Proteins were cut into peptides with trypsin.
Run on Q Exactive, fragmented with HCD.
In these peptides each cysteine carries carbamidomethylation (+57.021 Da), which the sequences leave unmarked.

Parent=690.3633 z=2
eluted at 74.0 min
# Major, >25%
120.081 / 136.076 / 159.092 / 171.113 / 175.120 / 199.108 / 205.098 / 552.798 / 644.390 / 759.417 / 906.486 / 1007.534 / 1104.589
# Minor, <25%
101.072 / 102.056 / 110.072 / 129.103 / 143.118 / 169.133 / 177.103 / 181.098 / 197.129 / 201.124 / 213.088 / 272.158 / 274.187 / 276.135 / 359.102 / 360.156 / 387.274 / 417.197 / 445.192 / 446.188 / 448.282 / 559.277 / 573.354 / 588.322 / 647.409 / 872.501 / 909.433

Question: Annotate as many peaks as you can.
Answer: 205.098 -> b(2) | 120.081 -> immonium F | 552.798 -> y(9)++ | 906.486 -> y(7) | 1104.589 -> y(9) | 159.092 -> immonium W | 1007.534 -> y(8) | 171.113 -> PT-CO internal | 175.120 -> y(1) | 644.390 -> y(5) | 759.417 -> y(6) | 199.108 -> PT internal | 276.135 -> b(3) | 573.354 -> y(4) | 177.103 -> a(2) | 274.187 -> y(2) | 181.098 -> PT-H2O internal | 387.274 -> y(3) | 588.322 -> y(10)++

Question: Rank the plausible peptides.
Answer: FGAPTFDAWIVR [99%]

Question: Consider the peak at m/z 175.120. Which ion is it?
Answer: The identity of the m/z 175.120 peak is y(1): the last residue (R), charge 1+.

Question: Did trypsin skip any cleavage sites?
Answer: Zero missed sites.